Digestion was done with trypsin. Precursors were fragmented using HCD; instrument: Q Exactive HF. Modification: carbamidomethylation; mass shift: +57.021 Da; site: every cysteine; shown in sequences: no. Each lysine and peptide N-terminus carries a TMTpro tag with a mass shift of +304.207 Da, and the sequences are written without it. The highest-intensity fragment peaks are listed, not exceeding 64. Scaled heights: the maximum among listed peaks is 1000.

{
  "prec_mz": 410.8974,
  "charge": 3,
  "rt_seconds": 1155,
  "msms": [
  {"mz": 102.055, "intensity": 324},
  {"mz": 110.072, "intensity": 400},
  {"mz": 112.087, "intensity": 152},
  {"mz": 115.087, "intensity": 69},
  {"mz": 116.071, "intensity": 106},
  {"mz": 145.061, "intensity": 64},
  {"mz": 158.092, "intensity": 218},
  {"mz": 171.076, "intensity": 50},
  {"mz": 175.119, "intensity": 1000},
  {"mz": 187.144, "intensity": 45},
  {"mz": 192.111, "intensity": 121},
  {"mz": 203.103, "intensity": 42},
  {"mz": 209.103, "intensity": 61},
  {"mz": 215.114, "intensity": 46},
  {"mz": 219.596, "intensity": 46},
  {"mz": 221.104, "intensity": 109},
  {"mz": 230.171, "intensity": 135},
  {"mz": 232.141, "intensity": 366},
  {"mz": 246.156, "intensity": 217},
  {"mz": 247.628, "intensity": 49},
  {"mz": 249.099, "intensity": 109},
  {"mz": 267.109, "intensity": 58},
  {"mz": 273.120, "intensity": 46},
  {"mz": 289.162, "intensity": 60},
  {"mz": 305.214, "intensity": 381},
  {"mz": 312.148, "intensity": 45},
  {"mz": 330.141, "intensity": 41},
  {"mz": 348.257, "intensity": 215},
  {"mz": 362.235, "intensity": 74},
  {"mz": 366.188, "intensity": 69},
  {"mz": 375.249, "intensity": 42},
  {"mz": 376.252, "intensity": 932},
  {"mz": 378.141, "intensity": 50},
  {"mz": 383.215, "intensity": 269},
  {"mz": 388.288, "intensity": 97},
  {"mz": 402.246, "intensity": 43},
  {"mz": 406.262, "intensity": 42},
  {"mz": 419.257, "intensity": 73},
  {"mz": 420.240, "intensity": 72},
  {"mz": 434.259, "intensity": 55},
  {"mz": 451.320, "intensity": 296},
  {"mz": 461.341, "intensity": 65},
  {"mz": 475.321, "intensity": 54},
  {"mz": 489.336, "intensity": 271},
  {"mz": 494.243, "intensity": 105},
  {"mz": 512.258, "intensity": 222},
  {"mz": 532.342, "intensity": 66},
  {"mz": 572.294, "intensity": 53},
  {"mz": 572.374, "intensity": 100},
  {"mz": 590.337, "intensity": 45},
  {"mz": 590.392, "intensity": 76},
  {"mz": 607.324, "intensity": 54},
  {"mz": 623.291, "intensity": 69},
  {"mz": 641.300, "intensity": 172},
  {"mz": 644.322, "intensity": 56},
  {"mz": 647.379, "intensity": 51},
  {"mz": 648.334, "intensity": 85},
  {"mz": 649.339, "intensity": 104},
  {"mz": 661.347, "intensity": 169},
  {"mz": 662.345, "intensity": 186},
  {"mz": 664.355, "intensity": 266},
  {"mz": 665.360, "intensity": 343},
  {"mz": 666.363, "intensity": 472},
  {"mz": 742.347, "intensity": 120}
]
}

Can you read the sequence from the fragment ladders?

Precursor neutral mass is 1229.670 Da (m/z 410.8974, charge state 3+).

y-ion series, C-terminus onward, starting at 19.018 (water plus a proton):
y1 175.119: +156.101 = R
y2 246.156: +71.037 = A
y3 383.215: +137.059 = H
y4 512.258: +129.043 = E
y5 641.300: +129.042 = E
y6 742.347: +101.047 = T
Subtract the last y ion from the whole peptide (MH+): 488.33 = perhaps A + L/I, after taking off the terminal +304.21 (order unknown)

b series from the N-terminal end, starting value H+ (1.007):
b1 376.252: +375.245 = A with the terminal +304.21
b2 489.336: +113.084 = L/I

So the match is ALTEEHAR, and its mass works out to 1229.669 Da. Caveat: nothing in these steps tells L from I.

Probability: 99%
Peak annotations:
y1 175.119
y2 246.156
y3 383.215
y3++ 192.111
y4 512.258
y5 641.300
y6 742.347
b1 376.252
b2 489.336
y1-NH3 158.092
y3-NH3 366.188
y4-H2O 494.243
y4-H2O++ 247.628
y5-H2O 623.291
y5-H2O++ 312.148
b3-H2O 572.374
a1 348.257
a2 461.341
internal HA 209.103
internal EH-H2O 249.099
internal EH 267.109
E immonium 102.055
H immonium 110.072
R-NH3 immonium 112.087
whole tag 305.214